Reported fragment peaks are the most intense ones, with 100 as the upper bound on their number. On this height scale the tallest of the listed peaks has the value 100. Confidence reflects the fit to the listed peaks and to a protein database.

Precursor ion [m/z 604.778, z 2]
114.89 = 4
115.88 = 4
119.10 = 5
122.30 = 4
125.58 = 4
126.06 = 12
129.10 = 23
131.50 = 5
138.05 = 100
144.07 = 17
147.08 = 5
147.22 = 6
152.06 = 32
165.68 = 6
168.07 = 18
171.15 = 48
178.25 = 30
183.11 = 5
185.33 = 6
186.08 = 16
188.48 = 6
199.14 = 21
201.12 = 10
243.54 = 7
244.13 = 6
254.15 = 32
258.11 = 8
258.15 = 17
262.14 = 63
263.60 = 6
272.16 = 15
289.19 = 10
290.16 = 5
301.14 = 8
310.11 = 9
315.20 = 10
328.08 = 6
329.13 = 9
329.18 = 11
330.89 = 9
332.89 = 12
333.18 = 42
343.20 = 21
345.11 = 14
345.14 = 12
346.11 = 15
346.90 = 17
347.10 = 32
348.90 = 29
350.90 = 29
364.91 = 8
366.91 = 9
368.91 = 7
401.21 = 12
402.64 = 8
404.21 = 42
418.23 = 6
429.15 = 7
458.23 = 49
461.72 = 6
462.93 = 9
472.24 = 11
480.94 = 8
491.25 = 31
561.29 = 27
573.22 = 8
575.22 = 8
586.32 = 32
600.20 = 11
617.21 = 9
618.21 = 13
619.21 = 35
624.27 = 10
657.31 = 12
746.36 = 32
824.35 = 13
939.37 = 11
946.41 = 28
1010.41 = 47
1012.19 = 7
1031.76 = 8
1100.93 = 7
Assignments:
ion	m/z
a2	171.15
b2	199.14
y2-18	244.13
y2	262.14
y5	624.27
y7	824.35
y8	939.37
y9-64	946.41
y9	1010.41
Suggested sequence: VVADAESQM[+15.9949]KD [0.99]
Intensity explained: 18%
Bonds covered: 5 of 10
Observed mass: 1207.541 Da
Order not shown by the fragments: A5-E6, S7-M9, K10-D11

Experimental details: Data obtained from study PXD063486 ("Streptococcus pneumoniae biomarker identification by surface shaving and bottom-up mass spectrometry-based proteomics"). The sample is from Streptococcus pneumoniae. Recorded for this sample: strain: CCUG 17113; material: intact cells (surface-shaved peptides); medium: Columbia agar with 5% horse blood; time: 18 h (stationary phase); extract: trypsin surface shaving; method: Orbitrap Fusion Lumos, DDA. Digest: trypsin.